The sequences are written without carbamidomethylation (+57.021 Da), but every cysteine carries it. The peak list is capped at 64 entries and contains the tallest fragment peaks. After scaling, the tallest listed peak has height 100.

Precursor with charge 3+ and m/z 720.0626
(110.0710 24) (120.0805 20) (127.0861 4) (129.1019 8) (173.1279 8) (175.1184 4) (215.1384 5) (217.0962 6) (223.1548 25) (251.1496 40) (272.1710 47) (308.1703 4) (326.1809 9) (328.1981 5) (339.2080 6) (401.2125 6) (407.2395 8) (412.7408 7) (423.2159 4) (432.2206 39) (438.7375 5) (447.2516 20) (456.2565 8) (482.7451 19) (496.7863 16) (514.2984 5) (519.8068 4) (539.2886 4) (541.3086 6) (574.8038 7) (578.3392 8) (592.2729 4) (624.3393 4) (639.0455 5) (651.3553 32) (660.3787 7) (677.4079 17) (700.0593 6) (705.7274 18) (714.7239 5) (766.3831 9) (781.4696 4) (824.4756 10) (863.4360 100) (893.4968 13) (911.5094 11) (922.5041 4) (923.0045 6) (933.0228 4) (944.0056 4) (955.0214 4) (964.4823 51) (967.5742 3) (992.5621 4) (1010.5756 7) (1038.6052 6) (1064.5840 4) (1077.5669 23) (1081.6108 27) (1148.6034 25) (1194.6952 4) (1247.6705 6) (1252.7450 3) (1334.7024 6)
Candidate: HLGVK[+43.0058]VFSVAITPDHLEPR (prob. 0.65) / [+43.0058]-HLGVKVFSVAITPDHLEPR (prob. 0.30)
These differ only in where the modification sits.
Species: Homo sapiens
Measured neutral mass: 2157.166 Da
Peaks accounted for under the best match: immonium H 110.0710 | immonium F 120.0805 | y1 175.1184 | IT internal 215.1384 | a2 223.1548 | b2 251.1496 | y2 272.1710 | b3 308.1703 | y5^2 326.1809 | GVK[+43.0058] internal 328.1981 | b6^2 339.2080 | y3 401.2125 | b4 407.2395 | b7^2 412.7408 | y7-H2O^2 423.2159 | y7^2 432.2206 | b8-H2O^2 447.2516 | b8^2 456.2565 | y8^2 482.7451 | b9-H2O^2 496.7863 | y4 514.2984 | y9^2 539.2886 | b10^2 541.3086 | y10^2 574.8038 | b5 578.3392 | PDHLE internal 592.2729 | y11^2 624.3393 | y5 651.3553 | b6-NH3 660.3787 | b6 677.4079 | y6 766.3831 | b7 824.4756 | y7 863.4360 | b8-H2O 893.4968 | b8 911.5094 | b17^2 944.0056 | y8 964.4823 | b9-H2O 992.5621 | b9 1010.5756 | b10-NH3 1064.5840 | y9 1077.5669 | b10 1081.6108 | y10 1148.6034 | b11 1194.6952 | y11 1247.6705 | y12 1334.7024

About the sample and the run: Sample source (organism): Homo sapiens. Sample details: clinical group: histologically normal; time: adult; material: esophagus; extract: SDS-PAGE gel protein fractionation; method: gel fractionation, LTQ Orbitrap Velos; fraction: 23. Digestion enzyme: trypsin. Fragmented using HCD.